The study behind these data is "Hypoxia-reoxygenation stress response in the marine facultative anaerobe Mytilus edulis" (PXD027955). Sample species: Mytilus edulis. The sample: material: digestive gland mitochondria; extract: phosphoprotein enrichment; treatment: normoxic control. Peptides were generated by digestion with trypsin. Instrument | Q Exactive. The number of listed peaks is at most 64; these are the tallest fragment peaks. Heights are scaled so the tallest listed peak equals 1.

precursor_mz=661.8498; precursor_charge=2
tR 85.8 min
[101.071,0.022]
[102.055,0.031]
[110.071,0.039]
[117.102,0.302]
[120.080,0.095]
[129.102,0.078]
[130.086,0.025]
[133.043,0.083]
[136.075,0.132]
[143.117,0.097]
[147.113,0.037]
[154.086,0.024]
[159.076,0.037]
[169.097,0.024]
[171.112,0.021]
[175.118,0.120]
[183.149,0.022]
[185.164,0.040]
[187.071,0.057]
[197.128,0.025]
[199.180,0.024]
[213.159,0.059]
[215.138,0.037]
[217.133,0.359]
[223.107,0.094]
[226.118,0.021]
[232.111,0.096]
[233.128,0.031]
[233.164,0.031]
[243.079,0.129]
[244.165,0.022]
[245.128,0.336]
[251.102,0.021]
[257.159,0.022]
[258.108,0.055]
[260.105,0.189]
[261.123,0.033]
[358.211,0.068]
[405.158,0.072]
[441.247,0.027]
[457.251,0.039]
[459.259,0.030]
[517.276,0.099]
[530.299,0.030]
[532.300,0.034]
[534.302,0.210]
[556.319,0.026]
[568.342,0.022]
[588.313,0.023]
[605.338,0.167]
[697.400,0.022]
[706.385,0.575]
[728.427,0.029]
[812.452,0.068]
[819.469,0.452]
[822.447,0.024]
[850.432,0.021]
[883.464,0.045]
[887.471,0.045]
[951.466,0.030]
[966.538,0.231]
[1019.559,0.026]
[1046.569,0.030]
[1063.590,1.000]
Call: VC[+57.0215]PFITAPYVR (prob. 0.99)
Elemental formula: C62H95N15O15S; Calculated monoisotopic mass: 1321.6853 Da; Intensity explained: 73%; Cleavages seen: 7 of 10; From protein: NADH dehydrogenase [ubiquinone] 1 alpha subcomplex subunit 9, mitochondrial (MEDL_16880, A0A8S3R5Y8); Residues: 359-369; Protein's organism: Mytilus edulis
Peak identities: [(175.118, "y1"), (534.302, "y4"), (605.338, "y5"), (706.385, "y6"), (819.469, "y7"), (966.538, "y8"), (1063.590, "y9"), (532.300, "y9^2"), (260.105, "b2"), (257.159, "y2-NH3"), (517.276, "y4-NH3"), (588.313, "y5-NH3"), (1046.569, "y9-NH3"), (232.111, "a2"), (169.097, "int. AP"), (197.128, "int. IT-H2O"), (215.138, "int. IT"), (217.133, "int. PF-CO"), (233.128, "int. PY-CO"), (245.128, "int. PF"), (261.123, "int. PY"), (358.211, "int. PFI"), (405.158, "int. C[+57.0215]PF"), (459.259, "int. PFIT"), (530.299, "int. PFITA"), (120.080, "imm(F)"), (133.043, "imm(C(cam))"), (136.075, "imm(Y)")]